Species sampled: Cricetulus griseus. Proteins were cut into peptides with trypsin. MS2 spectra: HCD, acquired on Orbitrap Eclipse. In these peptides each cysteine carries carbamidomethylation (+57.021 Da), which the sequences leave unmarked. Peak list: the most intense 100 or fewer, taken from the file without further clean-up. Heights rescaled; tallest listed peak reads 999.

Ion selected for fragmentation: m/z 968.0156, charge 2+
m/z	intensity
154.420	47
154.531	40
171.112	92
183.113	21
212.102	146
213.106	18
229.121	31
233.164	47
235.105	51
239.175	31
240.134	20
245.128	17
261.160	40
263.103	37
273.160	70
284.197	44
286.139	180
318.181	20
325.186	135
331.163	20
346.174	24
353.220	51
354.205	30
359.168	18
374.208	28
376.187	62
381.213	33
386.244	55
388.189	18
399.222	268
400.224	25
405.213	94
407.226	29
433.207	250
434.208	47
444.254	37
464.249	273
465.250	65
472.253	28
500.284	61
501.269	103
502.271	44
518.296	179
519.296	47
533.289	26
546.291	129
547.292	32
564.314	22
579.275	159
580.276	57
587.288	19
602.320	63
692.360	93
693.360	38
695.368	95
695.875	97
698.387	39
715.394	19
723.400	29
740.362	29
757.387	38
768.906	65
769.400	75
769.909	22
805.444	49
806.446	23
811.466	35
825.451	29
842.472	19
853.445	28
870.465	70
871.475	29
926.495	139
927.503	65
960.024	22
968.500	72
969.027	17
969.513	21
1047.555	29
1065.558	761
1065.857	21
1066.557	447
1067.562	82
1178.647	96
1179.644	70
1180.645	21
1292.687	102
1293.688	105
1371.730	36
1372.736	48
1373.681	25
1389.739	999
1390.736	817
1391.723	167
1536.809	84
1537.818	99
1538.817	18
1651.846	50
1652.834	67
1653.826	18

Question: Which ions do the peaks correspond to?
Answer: 407.226 y3, 464.249 y4, 579.275 y5, 692.360 y6, 805.444 y7, 1065.558 y9, 533.289 y9++, 1178.647 y10, 1292.687 y11, 1389.739 y12, 695.368 y12++, 1536.809 y13, 768.906 y13++, 1651.846 y14, 171.112 b2, 284.197 b3, 399.222 b4, 546.291 b5, 757.387 b7, 870.465 b8, 1047.555 y9-H2O, 1371.730 y12-H2O, 381.213 b4-H2O, 740.362 b7-NH3, 853.445 b8-NH3, 518.296 a5, 842.472 a8, 212.102 int. PN, 235.105 int. DF-CO, 245.128 int. FP, 263.103 int. DF, 286.139 int. GLD, 325.186 int. PNL, 359.168 int. FPN, 374.208 int. LPY, 376.187 int. LDF, 433.207 int. GLDF, 472.253 int. FPNL, 602.320 int. PYLID, 698.387 int. PNLPYL, 213.106 int. PN isotope, 400.224 b4 isotope, 434.208 int. GLDF isotope, 465.250 y4 isotope, 519.296 a5 isotope, 547.292 b5 isotope, 580.276 y5 isotope, 693.360 y6 isotope, 695.875 y12++ isotope, 806.446 y7 isotope, 871.475 b8 isotope, 1066.557 y9 isotope, 1067.562 y9 2nd isotope, 1179.644 y10 isotope, 1180.645 y10 2nd isotope, 1293.688 y11 isotope, 1372.736 y12-H2O isotope, 1390.736 y12 isotope, 1537.818 y13 isotope, 1538.817 y13 2nd isotope

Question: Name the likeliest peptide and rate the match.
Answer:
  LGLDFPNLPYLIDGPYK [99%]

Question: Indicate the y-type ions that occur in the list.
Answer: y3, y4, y5, y6, y7, y9, y10, y11, y12, y13 and y14.

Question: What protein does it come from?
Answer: Glutathione S-transferase Mu 4 (I79_024324, G3IKC3), residues 575 to 591; number of other genes with the same peptide: 3.